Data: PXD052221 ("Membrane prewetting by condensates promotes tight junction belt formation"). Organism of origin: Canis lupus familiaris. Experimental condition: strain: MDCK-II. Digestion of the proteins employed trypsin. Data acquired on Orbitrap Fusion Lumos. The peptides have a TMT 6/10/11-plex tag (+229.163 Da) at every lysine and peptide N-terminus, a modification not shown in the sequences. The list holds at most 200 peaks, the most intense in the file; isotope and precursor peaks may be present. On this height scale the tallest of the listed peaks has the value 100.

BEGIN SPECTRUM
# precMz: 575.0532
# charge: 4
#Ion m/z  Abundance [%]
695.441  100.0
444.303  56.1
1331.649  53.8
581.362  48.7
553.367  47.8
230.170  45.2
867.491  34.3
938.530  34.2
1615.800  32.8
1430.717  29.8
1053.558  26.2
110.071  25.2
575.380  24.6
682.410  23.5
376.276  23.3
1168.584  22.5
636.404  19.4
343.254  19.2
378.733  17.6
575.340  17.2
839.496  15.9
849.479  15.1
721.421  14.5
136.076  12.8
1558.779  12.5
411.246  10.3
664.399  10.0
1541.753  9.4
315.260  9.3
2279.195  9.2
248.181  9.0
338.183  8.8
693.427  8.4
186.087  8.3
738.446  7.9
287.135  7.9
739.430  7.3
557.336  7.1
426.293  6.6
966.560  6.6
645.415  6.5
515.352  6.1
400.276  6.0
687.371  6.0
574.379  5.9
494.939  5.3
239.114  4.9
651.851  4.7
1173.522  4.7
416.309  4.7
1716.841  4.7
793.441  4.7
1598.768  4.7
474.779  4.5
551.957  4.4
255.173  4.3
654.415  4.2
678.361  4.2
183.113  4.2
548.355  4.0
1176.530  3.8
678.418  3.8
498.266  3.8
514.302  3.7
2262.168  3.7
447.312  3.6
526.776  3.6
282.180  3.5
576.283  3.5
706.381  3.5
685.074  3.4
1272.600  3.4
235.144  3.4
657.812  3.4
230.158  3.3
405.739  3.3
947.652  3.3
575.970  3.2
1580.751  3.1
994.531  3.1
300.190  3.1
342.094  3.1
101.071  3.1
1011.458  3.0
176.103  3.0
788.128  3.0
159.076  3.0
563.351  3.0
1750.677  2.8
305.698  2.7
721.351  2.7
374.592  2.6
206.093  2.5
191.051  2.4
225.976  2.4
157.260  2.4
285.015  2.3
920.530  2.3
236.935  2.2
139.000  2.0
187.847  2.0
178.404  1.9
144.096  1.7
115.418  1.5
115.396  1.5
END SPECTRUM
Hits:
* ITHTGQVYDDQDYRK (high, 99%)
Mods: only the fixed ones
Molecular formula: C95[13C]8H159N25[15N]2O32
Cleavages seen: 13 of 14
Order not shown by the fragments: Y13-R14
Marked peaks: 376.276 is y1, 695.441 is y3, 405.739 is y4++, 938.530 is y5, 1053.558 is y6, 1168.584 is y7, 1331.649 is y8, 1430.717 is y9, 1558.779 is y10, 1615.800 is y11, 1716.841 is y12, 343.254 is b1, 444.303 is b2, 581.362 is b3, 682.410 is b4, 739.430 is b5, 867.491 is b6, 966.560 is b7, 515.352 is y2-NH3, 678.418 is y3-NH3, 793.441 is y4-NH3, 657.812 is y8-NH3++, 1541.753 is y10-NH3, 1598.768 is y11-NH3, 426.293 is b2-H2O, 563.351 is b3-H2O, 282.180 is b3-H2O++, 664.399 is b4-H2O, 721.421 is b5-H2O, 849.479 is b6-H2O, 474.779 is b7-H2O++, 315.260 is a1, 416.309 is a2, 553.367 is a3, 654.415 is a4, 839.496 is a6, 159.076 is int(TG), 186.087 is int(GQ), 239.114 is int(TH), 287.135 is int(TGQ), 101.071 is immonium Q, 110.071 is immonium H, 136.076 is immonium Y, 230.170 is intact tag